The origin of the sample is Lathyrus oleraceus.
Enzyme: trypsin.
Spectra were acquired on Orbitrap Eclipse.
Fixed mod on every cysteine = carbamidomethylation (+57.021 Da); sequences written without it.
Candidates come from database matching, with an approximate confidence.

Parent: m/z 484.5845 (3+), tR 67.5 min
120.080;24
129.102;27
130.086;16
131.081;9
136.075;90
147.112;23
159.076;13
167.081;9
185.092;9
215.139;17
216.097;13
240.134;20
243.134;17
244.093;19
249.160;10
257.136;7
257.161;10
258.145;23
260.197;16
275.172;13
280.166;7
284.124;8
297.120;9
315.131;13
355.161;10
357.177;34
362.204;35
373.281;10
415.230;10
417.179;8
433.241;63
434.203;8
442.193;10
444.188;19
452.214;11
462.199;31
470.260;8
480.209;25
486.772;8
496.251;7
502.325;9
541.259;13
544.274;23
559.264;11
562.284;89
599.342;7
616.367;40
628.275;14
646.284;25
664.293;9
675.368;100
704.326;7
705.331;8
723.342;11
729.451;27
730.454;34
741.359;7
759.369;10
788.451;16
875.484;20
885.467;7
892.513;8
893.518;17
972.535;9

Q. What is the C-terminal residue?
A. Lysine, symbol K.

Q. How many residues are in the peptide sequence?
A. 14 amino acid residues.

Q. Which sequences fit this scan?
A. TGSSFPSILEASQK 0.99

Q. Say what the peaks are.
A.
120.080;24 [Imm-F]
129.102;27 [y1-H2O]
130.086;16 [y1-NH3]
131.081;9 [a2]
136.075;90 [n/a]
147.112;23 [y1]
159.076;13 [b2]
167.081;9 [int PS-H2O]
185.092;9 [int PS]
215.139;17 [int LE-CO]
216.097;13 [int SQ]
240.134;20 [n/a]
243.134;17 [int LE]
244.093;19 [n/a]
249.160;10 [n/a]
257.136;7 [n/a]
257.161;10 [y2-H2O]
258.145;23 [y2-NH3]
260.197;16 [n/a]
275.172;13 [y2]
280.166;7 [n/a]
284.124;8 [n/a]
297.120;9 [n/a]
315.131;13 [b4-H2O]
355.161;10 [n/a]
357.177;34 [n/a]
362.204;35 [y3]
373.281;10 [n/a]
415.230;10 [y4-H2O]
417.179;8 [n/a]
433.241;63 [y4]
434.203;8 [n/a]
442.193;10 [n/a]
444.188;19 [n/a]
452.214;11 [a5]
462.199;31 [b5-H2O]
470.260;8 [n/a]
480.209;25 [b5]
486.772;8 [y9^2]
496.251;7 [n/a]
502.325;9 [n/a]
541.259;13 [n/a]
544.274;23 [y5-H2O]
559.264;11 [n/a]
562.284;89 [y5]
599.342;7 [n/a]
616.367;40 [n/a]
628.275;14 [n/a]
646.284;25 [b7-H2O]
664.293;9 [b7]
675.368;100 [y6]
704.326;7 [n/a]
705.331;8 [n/a]
723.342;11 [n/a]
729.451;27 [n/a]
730.454;34 [n/a]
741.359;7 [n/a]
759.369;10 [b8-H2O]
788.451;16 [y7]
875.484;20 [y8]
885.467;7 [n/a]
892.513;8 [n/a]
893.518;17 [n/a]
972.535;9 [y9]

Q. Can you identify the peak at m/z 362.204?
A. m/z 362.204 is identified as y3, representing the last 3 residues (SQK), charge 1+.